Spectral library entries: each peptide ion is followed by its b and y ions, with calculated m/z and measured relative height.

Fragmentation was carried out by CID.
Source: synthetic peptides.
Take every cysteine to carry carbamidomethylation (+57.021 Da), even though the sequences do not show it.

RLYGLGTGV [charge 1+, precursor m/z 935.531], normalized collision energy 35
<pre>
270.192 : 0.01 "b2+"
276.155 : 0.01 "y3+"
333.177 : 0.02 "y4+"
433.256 : 0.08 "b3+"
446.261 : 0.06 "y5+"
490.277 : 0.14 "b4+"
503.282 : 0.08 "y6+"
603.361 : 0.11 "b5+"
660.383 : 0.11 "b6+"
666.346 : 0.06 "y7+"
761.430 : 0.24 "b7+"
779.430 : 0.12 "y8+"
818.452 : 1.00 "b8+"
</pre>

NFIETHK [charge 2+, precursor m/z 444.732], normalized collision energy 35
<pre>
147.113 : 0.02 "y1+"
262.119 : 0.27 "b2+"
284.172 : 0.01 "y2+"
314.177 : 0.02 "y5++"
371.680 : 0.01 "b6++"
375.203 : 0.16 "b3+"
385.219 : 0.07 "y3+"
387.711 : 0.22 "y6++"
504.245 : 0.03 "b4+"
514.262 : 0.30 "y4+"
605.293 : 0.01 "b5+"
627.346 : 1.00 "y5+"
742.352 : 0.04 "b6+"
774.414 : 0.03 "y6+"
</pre>

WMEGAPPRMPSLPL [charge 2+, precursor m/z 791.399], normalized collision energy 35
<pre>
229.155 : 0.06 "y2+"
318.127 : 0.04 "b2+"
342.239 : 0.01 "y3+"
407.236 : 0.01 "y7++"
429.271 : 0.01 "y4+"
447.170 : 0.03 "b3+"
463.221 : 0.01 "b8++"
504.191 : 0.05 "b4+"
504.289 : 0.05 "y9++"
526.324 : 0.04 "y5+"
568.318 : 0.01 "y11++"
575.228 : 0.22 "b5+"
577.268 : 0.01 "b10++"
620.784 : 0.01 "b11++"
632.840 : 0.02 "y12++"
657.364 : 0.05 "y6+"
672.281 : 0.02 "b6+"
677.326 : 0.17 "b12++"
698.360 : 0.01 "y13++"
725.852 : 0.08 "b13++"
769.334 : 0.02 "b7+"
813.465 : 0.01 "y7+"
910.518 : 0.03 "y8+"
925.435 : 0.03 "b8+"
1007.571 : 1.00 "y9+"
1056.475 : 0.07 "b9+"
1078.608 : 0.02 "y10+"
1135.629 : 0.06 "y11+"
1153.528 : 0.01 "b10+"
1240.560 : 0.02 "b11+"
1264.672 : 0.06 "y12+"
1353.644 : 0.40 "b12+"
1395.712 : 0.01 "y13+"
1450.697 : 0.01 "b13+"
</pre>